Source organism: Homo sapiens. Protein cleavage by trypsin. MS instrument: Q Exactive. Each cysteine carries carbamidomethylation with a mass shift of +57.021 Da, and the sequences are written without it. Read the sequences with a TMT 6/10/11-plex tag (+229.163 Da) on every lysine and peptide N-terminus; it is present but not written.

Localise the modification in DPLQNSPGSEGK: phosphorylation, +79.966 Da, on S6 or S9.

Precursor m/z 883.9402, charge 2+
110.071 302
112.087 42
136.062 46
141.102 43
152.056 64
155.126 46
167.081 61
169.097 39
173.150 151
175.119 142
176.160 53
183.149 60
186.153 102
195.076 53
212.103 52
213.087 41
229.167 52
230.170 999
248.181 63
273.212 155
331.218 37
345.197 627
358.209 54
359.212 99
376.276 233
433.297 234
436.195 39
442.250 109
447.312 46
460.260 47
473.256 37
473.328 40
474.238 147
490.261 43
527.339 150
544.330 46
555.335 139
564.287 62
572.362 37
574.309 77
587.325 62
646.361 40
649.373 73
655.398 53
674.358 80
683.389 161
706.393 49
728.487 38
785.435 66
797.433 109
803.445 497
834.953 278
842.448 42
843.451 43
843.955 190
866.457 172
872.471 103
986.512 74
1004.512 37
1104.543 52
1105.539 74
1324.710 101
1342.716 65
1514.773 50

For y4 at 649.373, y5 at 706.393 and y6 at 803.445, S6 gives a match and placement on S9 gives none. Answer: S6 (DPLQNS[+79.9663]PGSEGK).

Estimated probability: 0.99
Fragment annotation:
230.170: intact tag
345.197: b1
376.276: y1
433.297: y2
442.250: b2
527.339: a3
544.330: y3-H2O
555.335: b3
649.373: y4
655.398: a4
683.389: b4
706.393: y5
785.435: y6-H2O
797.433: b5
803.445: y6
834.953: precursor-H3PO4(2+)
866.457: b6-H3PO4
872.471: y7-H3PO4
986.512: y8-H3PO4
1324.710: y11-H3PO4